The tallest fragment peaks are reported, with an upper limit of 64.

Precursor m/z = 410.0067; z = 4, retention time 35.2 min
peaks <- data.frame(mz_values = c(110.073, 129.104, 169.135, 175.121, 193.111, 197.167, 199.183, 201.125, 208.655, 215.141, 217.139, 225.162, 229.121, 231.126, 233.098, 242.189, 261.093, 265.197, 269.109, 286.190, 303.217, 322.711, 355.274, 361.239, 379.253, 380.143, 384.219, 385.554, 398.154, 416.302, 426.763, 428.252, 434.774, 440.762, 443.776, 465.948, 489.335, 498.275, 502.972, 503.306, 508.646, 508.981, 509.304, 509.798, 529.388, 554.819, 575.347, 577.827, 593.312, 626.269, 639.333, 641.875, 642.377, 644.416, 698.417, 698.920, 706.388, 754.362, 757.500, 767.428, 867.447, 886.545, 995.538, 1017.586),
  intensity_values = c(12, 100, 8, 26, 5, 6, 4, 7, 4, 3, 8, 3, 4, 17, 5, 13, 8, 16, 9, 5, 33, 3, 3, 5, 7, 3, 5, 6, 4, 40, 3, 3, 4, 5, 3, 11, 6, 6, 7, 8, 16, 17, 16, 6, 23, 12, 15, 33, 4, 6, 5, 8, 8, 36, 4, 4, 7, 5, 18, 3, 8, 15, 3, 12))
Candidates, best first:
* IKIKHMEIDIIKR - 99%
PTMs: none
Molecular formula: C74H133N21O18S
Error: +7.2 ppm
Intensity explained: 63%
Bonds covered: 12 of 12
Protein: Vacuolar protein sorting-associated protein 26B (VPS26B, Q4G0F5)
Position in protein: 200-212
Stretches of unproven order: none
Annotated peaks:
110.07,immonium H
169.14,b3-H2O++
175.12,y1
201.13,internal ID-CO
208.66,y3++
225.16,b2-NH3
229.12,internal ID
233.10,internal ME-CO
242.19,b2
261.09,internal ME
265.20,y4++
269.11,internal HM
286.19,y2-NH3
303.22,y2
322.71,y5++
355.27,b3
379.25,y6++
380.14,internal HME-H2O
385.55,y9+++
398.15,internal HME
416.30,y3
428.25,y10+++
434.77,y7-H2O++
440.76,b7++
443.78,y7++
465.95,y11+++
508.65,y12+++
508.98,y12+++ isotope
529.39,y4
554.82,b9++
577.83,y9++
641.88,y10++
642.38,y10++ isotope
644.42,y5
698.42,y11++
698.92,y11++ isotope
757.50,y6
886.55,y7
1017.59,y8

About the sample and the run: Species sampled: Homo sapiens. The proteins had been digested by trypsin. Frag. method: HCD.